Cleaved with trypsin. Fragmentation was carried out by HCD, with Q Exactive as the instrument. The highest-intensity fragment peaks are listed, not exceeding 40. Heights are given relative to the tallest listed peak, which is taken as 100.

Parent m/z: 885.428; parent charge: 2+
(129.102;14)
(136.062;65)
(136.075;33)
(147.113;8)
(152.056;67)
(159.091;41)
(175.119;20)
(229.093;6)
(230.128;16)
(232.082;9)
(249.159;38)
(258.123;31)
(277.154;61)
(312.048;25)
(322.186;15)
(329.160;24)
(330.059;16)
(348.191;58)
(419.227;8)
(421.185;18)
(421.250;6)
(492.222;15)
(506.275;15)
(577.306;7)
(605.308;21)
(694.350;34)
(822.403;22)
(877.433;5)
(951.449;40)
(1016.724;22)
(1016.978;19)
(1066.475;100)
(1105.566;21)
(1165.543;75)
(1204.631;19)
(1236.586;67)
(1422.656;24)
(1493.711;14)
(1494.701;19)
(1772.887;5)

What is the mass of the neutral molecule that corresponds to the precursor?
The m/z less the proton mass (1.00728), all multiplied by 2, is 1768.841 Da.

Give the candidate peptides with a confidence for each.
#1 LYAWAVDEQGSEVFR, 99%

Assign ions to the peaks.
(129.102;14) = ?
(136.062;65) = ?
(136.075;33) = Y immonium
(147.113;8) = ?
(152.056;67) = ?
(159.091;41) = W immonium
(175.119;20) = y_1
(229.093;6) = ?
(230.128;16) = internal-AW-CO
(232.082;9) = ?
(249.159;38) = a_2
(258.123;31) = internal-AW
(277.154;61) = b_2
(312.048;25) = ?
(322.186;15) = y_2
(329.160;24) = internal-AWA
(330.059;16) = ?
(348.191;58) = b_3
(419.227;8) = ?
(421.185;18) = internal-YAW
(421.250;6) = y_3
(492.222;15) = internal-YAWA
(506.275;15) = ?
(577.306;7) = ?
(605.308;21) = b_5
(694.350;34) = y_6
(822.403;22) = y_7
(877.433;5) = ?
(951.449;40) = y_8
(1016.724;22) = ?
(1016.978;19) = ?
(1066.475;100) = y_9
(1105.566;21) = ?
(1165.543;75) = y_10
(1204.631;19) = ?
(1236.586;67) = y_11
(1422.656;24) = y_12
(1493.711;14) = y_13
(1494.701;19) = ?
(1772.887;5) = ?

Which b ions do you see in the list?
b2, b3 and b5.

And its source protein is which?
Protease II PtrB (ptrB, A0A0H3C724), residues 184 to 198.